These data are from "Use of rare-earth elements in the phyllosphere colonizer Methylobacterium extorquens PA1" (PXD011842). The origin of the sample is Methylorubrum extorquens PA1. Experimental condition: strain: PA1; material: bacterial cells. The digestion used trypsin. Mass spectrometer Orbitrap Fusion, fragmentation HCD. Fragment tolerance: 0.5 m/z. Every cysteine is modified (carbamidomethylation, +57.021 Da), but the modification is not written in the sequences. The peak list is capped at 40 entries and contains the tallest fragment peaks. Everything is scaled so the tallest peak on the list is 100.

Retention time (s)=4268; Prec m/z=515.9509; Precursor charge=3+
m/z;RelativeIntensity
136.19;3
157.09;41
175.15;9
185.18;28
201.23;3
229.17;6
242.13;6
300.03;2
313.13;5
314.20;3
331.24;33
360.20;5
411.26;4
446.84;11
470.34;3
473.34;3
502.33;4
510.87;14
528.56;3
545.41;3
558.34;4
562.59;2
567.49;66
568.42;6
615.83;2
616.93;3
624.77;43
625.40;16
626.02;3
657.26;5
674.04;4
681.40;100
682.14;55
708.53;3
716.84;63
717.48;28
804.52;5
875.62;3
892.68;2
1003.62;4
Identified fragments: 175.15: y1, 331.24: y2, 545.41: y4, 892.68: y7, 446.84: y7 2+, 510.87: y8 2+, 567.49: y9 2+, 624.77: y10 2+, 681.40: y11 2+, 716.84: y12 2+, 185.18: b2, 657.26: y5-NH3, 558.34: y9-H2O 2+, 157.09: a2 or y1-H2O
Top candidate: LALDLQAFEVDRR
Assignment confidence: 0.99
Modifications: none
Molecular formula: C68H112N20O21
Theoretical neutral mass: 1544.8311 Da
Error: -0.1 ppm
Matched intensity: 70%
Source protein: BLUF domain-containing protein (KEC54_00355, A0AAX3WHP2)
Species: Methylorubrum extorquens